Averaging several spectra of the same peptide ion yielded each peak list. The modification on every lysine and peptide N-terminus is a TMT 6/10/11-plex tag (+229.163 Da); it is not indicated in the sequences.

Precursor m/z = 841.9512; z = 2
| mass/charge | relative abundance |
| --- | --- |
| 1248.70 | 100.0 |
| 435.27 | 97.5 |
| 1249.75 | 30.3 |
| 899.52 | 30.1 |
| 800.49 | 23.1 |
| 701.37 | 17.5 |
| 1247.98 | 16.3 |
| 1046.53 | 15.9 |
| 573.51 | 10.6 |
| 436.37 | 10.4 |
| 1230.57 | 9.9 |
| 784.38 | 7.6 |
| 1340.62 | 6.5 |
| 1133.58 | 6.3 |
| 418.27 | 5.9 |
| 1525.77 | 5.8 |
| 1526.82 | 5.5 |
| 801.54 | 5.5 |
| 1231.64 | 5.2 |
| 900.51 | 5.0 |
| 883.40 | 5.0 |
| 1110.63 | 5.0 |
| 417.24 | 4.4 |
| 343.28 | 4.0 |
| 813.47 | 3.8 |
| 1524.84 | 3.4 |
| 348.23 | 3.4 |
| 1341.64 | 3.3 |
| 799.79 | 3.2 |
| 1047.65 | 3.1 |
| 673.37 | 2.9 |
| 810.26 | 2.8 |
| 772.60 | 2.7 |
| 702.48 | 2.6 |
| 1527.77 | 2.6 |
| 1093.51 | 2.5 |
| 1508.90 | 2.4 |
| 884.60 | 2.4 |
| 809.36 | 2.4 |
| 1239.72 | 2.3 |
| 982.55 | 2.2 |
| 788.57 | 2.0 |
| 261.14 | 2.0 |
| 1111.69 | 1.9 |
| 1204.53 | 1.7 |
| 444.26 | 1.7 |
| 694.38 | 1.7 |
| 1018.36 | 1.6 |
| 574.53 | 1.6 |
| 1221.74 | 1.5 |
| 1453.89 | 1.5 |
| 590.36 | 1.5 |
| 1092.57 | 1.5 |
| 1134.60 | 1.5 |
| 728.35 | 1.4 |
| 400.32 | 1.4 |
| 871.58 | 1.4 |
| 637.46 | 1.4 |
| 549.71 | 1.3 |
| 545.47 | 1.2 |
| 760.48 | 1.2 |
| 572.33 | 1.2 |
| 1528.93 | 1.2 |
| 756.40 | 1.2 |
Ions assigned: {"435.27": "y3", "784.38": "y6", "883.40": "y7", "982.55": "y8", "1110.63": "y9", "1239.72": "y10", "1340.62": "y11", "343.28": "b1", "573.51": "b3", "701.37": "b4", "800.49": "b5", "899.52": "b6", "1046.53": "b7", "1133.58": "b8", "1248.70": "b9", "1508.90": "b11", "417.24": "y3-H2O", "418.27": "y3-NH3", "1092.57": "y9-H2O", "1093.51": "y9-NH3", "1230.57": "b9-H2O", "673.37": "a4", "772.60": "a5", "436.37": "y3 isotope", "574.53": "b3 isotope", "702.48": "b4 isotope", "801.54": "b5 isotope", "884.60": "y7 isotope", "900.51": "b6 isotope", "1047.65": "b7 isotope", "1111.69": "y9 isotope", "1134.60": "b8 isotope", "1249.75": "b9 isotope", "1341.64": "y11 isotope"}
Likeliest peptide: LTEQVVFSDPYR (almost certain)
Calculated mass: 1681.8878 Da
Share of listed intensity explained: 84%
Bonds covered: 10 of 11

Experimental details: The biological material was derived from Zea mays. MS/MS fragmentation: CID. Fragment tolerance: 0.5 m/z.